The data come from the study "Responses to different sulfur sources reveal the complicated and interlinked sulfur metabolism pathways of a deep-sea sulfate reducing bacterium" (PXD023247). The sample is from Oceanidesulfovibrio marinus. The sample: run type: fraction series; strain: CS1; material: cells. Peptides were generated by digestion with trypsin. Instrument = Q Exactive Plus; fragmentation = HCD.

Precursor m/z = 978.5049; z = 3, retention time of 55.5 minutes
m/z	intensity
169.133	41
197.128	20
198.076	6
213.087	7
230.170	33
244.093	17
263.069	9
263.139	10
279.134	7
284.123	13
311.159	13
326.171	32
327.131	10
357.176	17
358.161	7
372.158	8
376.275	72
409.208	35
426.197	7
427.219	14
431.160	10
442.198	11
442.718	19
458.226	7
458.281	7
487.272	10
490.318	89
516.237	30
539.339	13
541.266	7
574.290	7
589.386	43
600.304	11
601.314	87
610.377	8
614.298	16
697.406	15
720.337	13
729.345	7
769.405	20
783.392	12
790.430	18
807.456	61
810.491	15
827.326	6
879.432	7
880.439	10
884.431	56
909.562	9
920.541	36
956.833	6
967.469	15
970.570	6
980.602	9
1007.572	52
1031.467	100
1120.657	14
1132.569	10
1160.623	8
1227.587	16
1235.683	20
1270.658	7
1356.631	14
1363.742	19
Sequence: (+229.16)-EGANPADM(+15.99)PVETLQDLSLW(+31.99)VNK(+229.16)
Posterior probability: 90%
Next best: none close
Molecular formula: C122[13C]8H207N29[15N]2O43S
Precursor mass error: +1.2 ppm
Cleavages seen: 16 of 21
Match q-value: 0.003
Measured neutral mass: 2932.493 Da
Order not fixed by the main ion series: E1-A3, P5-A6, P9-V10, T12-L13
Peaks accounted for:
int. PV-CO	169.133
int. PV	197.128
whole tag	230.170
int. QD	244.093
int. DM(+15.99)	263.069
int. PAD	284.123
int. PVE	326.171
int. LQD	357.176
y1+	376.275
int. PVET	427.219
int. PADM(+15.99)	431.160
int. TLQD	458.226
b3+	487.272
y2+	490.318
y3+	589.386
b4+	601.314
b6+	769.405
y4-NH3+	790.430
y4+	807.456
b7+	884.431
y5+	920.541
b8-CH4SO+	967.469
y6+	1007.572
b8+	1031.467
y7+	1120.657
b10+	1227.587
y8+	1235.683
b11+	1356.631
y9+	1363.742